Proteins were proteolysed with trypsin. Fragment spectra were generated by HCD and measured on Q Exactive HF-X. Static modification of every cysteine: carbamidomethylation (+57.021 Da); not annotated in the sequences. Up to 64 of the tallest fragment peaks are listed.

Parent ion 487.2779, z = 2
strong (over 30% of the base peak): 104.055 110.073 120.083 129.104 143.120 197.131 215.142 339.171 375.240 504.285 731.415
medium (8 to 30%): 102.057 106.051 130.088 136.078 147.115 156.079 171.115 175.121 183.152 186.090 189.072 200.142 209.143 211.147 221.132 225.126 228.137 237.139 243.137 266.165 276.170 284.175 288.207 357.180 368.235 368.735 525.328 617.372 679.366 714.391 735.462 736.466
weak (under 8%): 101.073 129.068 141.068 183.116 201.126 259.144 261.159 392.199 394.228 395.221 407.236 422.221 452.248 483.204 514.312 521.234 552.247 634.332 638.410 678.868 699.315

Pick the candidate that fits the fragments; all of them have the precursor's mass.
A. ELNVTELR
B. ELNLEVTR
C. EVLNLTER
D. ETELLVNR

B fits best. How many b and y ions match? 6 for A, 8 for B, 1 for C and 1 for D.

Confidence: 99%
Peak labels:
175.121	y1
276.170	y2
375.240	y3
504.285	y4
617.372	y5
731.415	y6
243.137	b2
357.180	b3
259.144	y2-NH3
714.391	y6-NH3
225.126	b2-H2O
339.171	b3-H2O
102.057	a1
215.142	a2
Likely interfering peptide: VDHEAFEIEMNK [z=3] - y1 147.115, y2 261.159, y3 392.199, b5 552.247, y5 634.332, b6 699.315